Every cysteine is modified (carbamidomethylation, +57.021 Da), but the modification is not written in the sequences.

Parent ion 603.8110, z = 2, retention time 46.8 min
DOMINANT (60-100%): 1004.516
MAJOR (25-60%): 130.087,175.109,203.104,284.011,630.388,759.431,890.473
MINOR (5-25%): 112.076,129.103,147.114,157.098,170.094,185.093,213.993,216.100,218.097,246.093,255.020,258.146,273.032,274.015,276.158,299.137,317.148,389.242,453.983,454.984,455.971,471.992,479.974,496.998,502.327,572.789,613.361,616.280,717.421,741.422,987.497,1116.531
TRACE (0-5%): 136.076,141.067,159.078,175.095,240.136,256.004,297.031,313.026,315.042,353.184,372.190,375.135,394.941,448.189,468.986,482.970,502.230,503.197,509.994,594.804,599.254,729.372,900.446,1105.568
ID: TTNMEQLLEK
Posterior probability: 99%
Elemental formula: C50H87N13O19S; Theoretical neutral mass: 1205.5962 Da; Bonds covered: 9 of 9; From protein: Protein AF-17 (MLLT6, P55198); Position in protein: 700-709
Marked peaks:
- y1-H2O, 129.103
- y1-NH3, 130.087
- y1, 147.114
- a2, 175.109
- b2-H2O, 185.093
- b2, 203.104
- internal TN, 216.100
- internal NM-CO, 218.097
- internal NM, 246.093
- y2-H2O, 258.146
- y2, 276.158
- b3-H2O, 299.137
- b3, 317.148
- internal NME, 375.135
- y3, 389.242
- b4, 448.189
- y4, 502.327
- internal NMEQ, 503.197
- prec-H2O++, 594.804
- y5-NH3, 613.361
- y5, 630.388
- y6-H2O, 741.422
- y6, 759.431
- y7, 890.473
- y8-NH3, 987.497
- y8, 1004.516
- y9, 1105.568

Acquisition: Material from Homo sapiens was analysed. Fragmentation was carried out by HCD.